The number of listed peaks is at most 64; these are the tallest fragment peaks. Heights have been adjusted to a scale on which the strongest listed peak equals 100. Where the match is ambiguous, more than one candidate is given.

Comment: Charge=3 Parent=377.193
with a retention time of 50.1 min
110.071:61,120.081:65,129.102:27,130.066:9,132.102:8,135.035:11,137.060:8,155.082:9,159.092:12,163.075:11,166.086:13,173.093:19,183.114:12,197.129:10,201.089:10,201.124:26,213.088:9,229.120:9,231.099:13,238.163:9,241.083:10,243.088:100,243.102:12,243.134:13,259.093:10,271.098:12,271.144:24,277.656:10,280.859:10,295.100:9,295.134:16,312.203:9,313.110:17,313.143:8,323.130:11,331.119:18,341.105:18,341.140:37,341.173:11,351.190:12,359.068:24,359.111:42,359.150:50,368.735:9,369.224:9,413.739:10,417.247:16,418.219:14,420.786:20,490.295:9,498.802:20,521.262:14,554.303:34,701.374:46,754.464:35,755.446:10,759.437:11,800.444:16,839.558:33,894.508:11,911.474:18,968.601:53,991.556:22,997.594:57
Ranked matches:
1) AEEVFHREL - 99%
Formula: C50H76N14O16 | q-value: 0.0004 | From protein: Transmembrane protein 43 (TMEM43, Q9BTV4) | Precursor neutral mass: 1128.557 Da | Residues the ladder does not order: A1-E2, R7-E8
Labelled peaks:
* 110.071 = H immonium
* 120.081 = F immonium
* 132.102 = y1
* 173.093 = a2
* 201.089 = b2
* 243.134 = y2-H2O
* 277.656 = y4²⁺
* 351.190 = y5²⁺
* 417.247 = y3
* 554.303 = y4
* 701.374 = y5
* 800.444 = y6
* 911.474 = y7-H2O

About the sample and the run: The specimen is from Homo sapiens. Sample details: material: primary tumor tissue (colon); clinical group: colorectal signet ring cell carcinoma; extract: HLA class I peptides (W6/32 immunoprecipitation). Proteolytic digestion was not part of the sample preparation. The instrument was Orbitrap Ascend.